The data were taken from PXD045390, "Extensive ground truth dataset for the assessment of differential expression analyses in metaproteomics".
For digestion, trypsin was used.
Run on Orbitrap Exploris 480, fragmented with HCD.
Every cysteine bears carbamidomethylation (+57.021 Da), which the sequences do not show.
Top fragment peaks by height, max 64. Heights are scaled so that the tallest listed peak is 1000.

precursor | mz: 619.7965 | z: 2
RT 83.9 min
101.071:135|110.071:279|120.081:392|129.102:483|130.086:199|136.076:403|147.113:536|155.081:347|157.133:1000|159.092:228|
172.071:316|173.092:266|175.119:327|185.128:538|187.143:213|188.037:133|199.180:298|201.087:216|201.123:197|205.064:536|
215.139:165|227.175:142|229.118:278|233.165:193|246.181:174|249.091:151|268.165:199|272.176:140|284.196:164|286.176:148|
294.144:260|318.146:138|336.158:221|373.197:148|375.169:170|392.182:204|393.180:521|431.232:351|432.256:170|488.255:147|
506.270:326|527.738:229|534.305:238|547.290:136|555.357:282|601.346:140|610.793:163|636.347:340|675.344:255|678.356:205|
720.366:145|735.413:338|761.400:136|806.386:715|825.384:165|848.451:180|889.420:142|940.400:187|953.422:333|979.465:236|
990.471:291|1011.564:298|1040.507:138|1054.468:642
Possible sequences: {"ALTM(ox)MQDWVK": 0.98}
PTMs: oxidation on M4
Theoretical neutral mass: 1237.5835 Da
Intensity explained: 39%
Backbone bonds with an ion: 8 of 9
Neutral mass: 1237.578 Da
Residues whose order the peaks leave open: A1-L2
Peak annotations: [(101.07, "imm(Q)"), (129.10, "y1-H2O+"), (130.09, "y1-NH3+"), (147.11, "y1+"), (157.13, "a2+"), (159.09, "imm(W)"), (185.13, "b2+"), (246.18, "y2+"), (268.17, "b3-H2O+"), (286.18, "b3+"), (432.26, "y3+"), (527.74, "y8++"), (547.29, "y4+"), (610.79, "p-H2O++"), (675.34, "y5+"), (806.39, "y6+"), (889.42, "y7-CH4SO+"), (953.42, "y7+"), (990.47, "y8-CH4SO+"), (1054.47, "y8+")]